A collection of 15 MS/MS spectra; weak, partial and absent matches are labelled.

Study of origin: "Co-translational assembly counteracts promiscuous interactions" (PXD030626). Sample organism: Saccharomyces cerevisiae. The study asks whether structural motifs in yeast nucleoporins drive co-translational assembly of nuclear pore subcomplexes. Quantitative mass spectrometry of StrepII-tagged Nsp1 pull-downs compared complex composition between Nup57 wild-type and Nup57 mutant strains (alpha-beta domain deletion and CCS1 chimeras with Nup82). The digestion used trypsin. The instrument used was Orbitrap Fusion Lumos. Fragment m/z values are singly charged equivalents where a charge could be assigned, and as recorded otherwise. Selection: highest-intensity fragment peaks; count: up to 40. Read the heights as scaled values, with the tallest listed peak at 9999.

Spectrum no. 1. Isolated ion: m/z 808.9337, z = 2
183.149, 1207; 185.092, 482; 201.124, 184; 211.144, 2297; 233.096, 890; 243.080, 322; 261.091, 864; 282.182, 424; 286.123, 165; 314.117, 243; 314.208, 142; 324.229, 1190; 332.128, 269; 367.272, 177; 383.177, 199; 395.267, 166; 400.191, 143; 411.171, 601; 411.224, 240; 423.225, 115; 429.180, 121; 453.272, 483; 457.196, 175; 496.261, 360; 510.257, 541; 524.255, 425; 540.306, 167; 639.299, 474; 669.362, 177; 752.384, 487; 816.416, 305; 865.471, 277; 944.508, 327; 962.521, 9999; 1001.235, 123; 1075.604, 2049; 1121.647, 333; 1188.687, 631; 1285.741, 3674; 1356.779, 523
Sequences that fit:
1) EMAPLLPLIESFEK (confidence 0.99)
Modifications: none | Species: Saccharomyces cerevisiae
Fragment annotation: 183.149: internal PL-CO, 211.144: internal PL, 233.096: a2, 243.080: b2-H2O, 261.091: b2, 282.182: internal APL, 314.117: b3-H2O, 324.229: internal PLL, 332.128: b3, 395.267: internal APLL, 411.171: b4-H2O, 423.225: y3, 429.180: b4, 453.272: internal PLIE, 510.257: y4, 524.255: b5-H2O, 540.306: internal PLIES, 639.299: y5, 752.384: y6, 944.508: y8-H2O, 962.521: y8, 1075.604: y9, 1188.687: y10, 1285.741: y11, 1356.779: y12

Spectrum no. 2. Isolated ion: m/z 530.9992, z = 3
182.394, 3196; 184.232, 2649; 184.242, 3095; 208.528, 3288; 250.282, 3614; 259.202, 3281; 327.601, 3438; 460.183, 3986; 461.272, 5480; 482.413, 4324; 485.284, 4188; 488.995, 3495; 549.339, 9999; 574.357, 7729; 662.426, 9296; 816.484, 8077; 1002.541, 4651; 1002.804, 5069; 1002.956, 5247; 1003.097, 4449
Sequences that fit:
1) IPPLQLIEIISNLK (confidence 0.90)
Modifications: none | Species: Saccharomyces cerevisiae
Fragment annotation: 461.272: y4, 549.339: b5, 574.357: y5, 662.426: b6, 816.484: y7

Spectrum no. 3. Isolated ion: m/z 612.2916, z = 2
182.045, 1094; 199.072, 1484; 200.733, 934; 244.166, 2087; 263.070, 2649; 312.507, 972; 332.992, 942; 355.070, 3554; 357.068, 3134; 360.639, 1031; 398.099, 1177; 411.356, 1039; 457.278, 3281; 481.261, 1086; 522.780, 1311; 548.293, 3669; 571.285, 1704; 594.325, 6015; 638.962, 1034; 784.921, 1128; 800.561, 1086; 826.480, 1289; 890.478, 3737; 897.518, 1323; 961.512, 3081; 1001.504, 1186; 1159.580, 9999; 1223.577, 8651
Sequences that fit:
1) DM[Oxidation]AGTM[Oxidation]KPAAAK (confidence 0.90)
Modifications: oxidation on M2 and oxidation on M6
Fragment annotation: 199.072: b2-CH4SO, 263.070: b2, 457.278: y5, 481.261: y10^2+, 826.480: y9-CH4SO, 890.478: y9, 897.518: y10-CH4SO, 961.512: y10, 1223.577: parent

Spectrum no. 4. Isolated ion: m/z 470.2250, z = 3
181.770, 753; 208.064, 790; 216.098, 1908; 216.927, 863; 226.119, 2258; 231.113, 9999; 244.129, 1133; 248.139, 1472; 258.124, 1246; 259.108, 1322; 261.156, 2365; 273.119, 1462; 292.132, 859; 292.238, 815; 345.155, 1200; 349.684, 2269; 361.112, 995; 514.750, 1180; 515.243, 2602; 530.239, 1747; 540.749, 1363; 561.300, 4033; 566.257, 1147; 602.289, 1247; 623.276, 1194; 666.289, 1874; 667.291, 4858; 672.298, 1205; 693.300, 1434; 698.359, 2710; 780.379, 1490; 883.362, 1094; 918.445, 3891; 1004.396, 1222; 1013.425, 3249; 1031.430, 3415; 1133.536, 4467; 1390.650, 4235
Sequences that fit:
1) QFSQGYHSNVNK (confidence 0.90)
Modifications: none | Species: Saccharomyces cerevisiae
Fragment annotation: 216.098: internal SQ, 244.129: y2-NH3, 248.139: a2, 258.124: b2-H2O, 259.108: b2-NH3, 261.156: y2, 273.119: internal SQG, 345.155: b3-H2O, 349.684: y6^2+, 514.750: y9-H2O^2+, 515.243: y9-NH3^2+, 530.239: b5-H2O, 561.300: y5, 623.276: b11-NH3^2+, 693.300: b6-H2O, 698.359: y6, 918.445: y8, 1031.430: b9-H2O, 1133.536: y10

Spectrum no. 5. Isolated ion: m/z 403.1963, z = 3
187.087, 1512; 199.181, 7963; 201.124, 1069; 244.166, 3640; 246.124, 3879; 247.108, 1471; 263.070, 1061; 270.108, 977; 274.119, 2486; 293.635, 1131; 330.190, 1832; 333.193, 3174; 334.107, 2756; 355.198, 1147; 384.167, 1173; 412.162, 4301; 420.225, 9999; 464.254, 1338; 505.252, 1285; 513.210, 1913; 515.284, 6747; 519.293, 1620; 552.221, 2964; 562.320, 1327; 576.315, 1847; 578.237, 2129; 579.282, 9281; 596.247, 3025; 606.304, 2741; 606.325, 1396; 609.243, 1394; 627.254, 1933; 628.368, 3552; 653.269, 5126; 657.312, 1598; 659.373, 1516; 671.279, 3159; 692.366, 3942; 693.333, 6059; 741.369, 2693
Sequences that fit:
1) EYHTTGVSWK (confidence 0.90)
Modifications: none | Species: Saccharomyces cerevisiae
Fragment annotation: 333.193: y2, 412.162: b3-H2O, 420.225: y3, 513.210: b4-H2O, 519.293: y4, 576.315: y5, 671.279: b6-H2O

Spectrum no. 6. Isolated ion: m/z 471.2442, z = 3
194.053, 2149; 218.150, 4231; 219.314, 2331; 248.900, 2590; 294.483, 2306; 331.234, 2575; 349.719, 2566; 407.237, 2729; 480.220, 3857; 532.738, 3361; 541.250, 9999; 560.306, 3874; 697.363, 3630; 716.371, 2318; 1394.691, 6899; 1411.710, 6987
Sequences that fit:
1) KENETLHNDIAK (confidence 0.90)
Modifications: none | Species: Saccharomyces cerevisiae
Fragment annotation: 218.150: y2, 331.234: y3, 480.220: internal LHND, 532.738: b9-NH3^2+, 541.250: b9^2+, 560.306: y5, 697.363: y6, 1411.710: parent

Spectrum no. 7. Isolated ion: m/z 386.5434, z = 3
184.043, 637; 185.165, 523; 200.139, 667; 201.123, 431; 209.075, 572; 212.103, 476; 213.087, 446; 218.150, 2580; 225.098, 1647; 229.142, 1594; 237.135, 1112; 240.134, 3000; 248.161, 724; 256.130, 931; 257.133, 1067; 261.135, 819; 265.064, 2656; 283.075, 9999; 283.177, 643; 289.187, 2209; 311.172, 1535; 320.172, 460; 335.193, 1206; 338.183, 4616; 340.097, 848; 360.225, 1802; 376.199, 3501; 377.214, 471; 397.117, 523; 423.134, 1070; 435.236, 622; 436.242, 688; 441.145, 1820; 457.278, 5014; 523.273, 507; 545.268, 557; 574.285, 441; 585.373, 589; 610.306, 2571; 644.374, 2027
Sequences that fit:
1) SHLPISSTSTK (confidence 0.99)
Modifications: none | Species: Saccharomyces cerevisiae
Fragment annotation: 225.098: b2, 248.161: y2, 320.172: b3-H2O, 335.193: y3, 338.183: b3, 435.236: b4, 436.242: y4, 523.273: y5, 610.306: y6

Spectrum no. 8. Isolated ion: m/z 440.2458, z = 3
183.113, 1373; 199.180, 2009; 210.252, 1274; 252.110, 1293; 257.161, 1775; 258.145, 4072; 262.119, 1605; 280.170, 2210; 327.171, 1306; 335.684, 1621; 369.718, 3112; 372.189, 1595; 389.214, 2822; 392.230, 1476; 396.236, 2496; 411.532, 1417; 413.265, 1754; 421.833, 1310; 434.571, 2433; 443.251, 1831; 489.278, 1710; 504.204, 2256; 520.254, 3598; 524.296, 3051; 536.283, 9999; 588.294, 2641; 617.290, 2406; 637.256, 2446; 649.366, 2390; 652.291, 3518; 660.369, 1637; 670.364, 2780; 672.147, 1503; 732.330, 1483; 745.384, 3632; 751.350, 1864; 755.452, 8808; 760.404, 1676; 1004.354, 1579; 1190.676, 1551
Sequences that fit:
1) RKQEQIFNQK (confidence 0.90)
Modifications: none | Species: Saccharomyces cerevisiae
Fragment annotation: 257.161: y2-H2O, 258.145: y2-NH3, 327.171: b5-NH3^2+, 335.684: b5^2+, 372.189: y3-NH3, 389.214: y3, 392.230: b6^2+, 396.236: b3-NH3, 413.265: b3, 434.571: parent-NH3^3+, 524.296: b4-H2O, 536.283: y4, 649.366: y5, 670.364: b5, 760.404: y6-NH3

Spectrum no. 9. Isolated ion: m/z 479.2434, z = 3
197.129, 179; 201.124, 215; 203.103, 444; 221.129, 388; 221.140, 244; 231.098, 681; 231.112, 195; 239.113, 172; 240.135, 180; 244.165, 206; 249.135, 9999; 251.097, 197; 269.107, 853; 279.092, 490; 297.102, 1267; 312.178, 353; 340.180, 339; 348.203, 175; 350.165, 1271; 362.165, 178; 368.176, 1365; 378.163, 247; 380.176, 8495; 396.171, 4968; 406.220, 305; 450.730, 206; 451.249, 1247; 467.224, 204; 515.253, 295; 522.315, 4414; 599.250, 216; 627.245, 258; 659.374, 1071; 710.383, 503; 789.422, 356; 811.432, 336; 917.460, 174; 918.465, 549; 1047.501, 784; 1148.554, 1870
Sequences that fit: no reliable match

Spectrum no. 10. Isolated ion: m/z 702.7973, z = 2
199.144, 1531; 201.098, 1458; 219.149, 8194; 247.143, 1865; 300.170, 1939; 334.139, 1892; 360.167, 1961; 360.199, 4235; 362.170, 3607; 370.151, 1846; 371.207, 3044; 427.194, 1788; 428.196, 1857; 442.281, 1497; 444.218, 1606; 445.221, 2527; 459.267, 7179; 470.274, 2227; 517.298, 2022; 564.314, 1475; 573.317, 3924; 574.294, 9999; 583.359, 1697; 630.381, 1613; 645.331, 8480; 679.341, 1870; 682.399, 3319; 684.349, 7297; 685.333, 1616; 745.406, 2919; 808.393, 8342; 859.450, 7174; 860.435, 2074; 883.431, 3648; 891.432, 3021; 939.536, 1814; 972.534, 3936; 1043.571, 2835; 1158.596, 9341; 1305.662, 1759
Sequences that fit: unidentified

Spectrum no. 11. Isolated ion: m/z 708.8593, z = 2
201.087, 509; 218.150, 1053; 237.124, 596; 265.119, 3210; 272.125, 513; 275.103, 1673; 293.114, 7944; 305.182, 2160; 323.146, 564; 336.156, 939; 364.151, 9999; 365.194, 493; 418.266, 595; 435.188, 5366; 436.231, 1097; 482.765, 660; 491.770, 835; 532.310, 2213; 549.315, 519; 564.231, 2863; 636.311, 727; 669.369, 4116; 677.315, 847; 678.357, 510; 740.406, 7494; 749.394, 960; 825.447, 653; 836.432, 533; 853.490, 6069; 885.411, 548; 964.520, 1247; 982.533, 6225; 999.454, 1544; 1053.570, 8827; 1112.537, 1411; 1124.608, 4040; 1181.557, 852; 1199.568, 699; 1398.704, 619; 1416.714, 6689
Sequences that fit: no confident match

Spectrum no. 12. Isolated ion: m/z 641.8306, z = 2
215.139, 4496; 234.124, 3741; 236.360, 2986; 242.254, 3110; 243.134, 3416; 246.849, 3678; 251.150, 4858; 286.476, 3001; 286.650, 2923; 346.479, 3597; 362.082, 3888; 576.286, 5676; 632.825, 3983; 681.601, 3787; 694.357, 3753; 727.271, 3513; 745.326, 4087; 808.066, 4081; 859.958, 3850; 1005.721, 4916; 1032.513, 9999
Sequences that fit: not identified

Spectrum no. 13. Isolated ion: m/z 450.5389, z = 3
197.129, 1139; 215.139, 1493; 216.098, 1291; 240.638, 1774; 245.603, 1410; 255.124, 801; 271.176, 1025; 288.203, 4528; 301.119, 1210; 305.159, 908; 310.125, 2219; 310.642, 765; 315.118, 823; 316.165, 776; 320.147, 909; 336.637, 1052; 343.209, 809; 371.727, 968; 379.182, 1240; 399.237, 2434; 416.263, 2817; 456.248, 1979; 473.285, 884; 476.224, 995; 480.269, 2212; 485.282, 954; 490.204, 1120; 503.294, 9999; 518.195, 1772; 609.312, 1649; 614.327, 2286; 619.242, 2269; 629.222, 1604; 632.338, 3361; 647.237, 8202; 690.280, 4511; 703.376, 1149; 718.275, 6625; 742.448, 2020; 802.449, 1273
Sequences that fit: unassigned

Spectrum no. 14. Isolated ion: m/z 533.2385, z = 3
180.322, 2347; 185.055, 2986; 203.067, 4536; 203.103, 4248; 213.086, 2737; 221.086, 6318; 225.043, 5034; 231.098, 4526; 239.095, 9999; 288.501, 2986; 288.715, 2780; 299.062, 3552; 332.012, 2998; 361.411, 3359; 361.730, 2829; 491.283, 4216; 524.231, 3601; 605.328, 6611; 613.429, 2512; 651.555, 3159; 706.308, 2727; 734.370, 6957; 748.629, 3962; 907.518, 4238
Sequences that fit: none found

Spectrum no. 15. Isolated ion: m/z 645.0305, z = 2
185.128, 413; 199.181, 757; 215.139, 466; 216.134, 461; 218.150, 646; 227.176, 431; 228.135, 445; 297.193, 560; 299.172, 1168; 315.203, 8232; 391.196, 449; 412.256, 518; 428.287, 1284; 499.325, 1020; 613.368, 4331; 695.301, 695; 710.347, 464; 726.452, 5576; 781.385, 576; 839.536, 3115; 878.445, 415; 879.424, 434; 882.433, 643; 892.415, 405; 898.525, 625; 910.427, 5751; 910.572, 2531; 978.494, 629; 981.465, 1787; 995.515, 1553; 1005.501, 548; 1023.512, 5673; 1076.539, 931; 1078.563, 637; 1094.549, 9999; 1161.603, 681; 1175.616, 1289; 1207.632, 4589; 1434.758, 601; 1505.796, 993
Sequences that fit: none found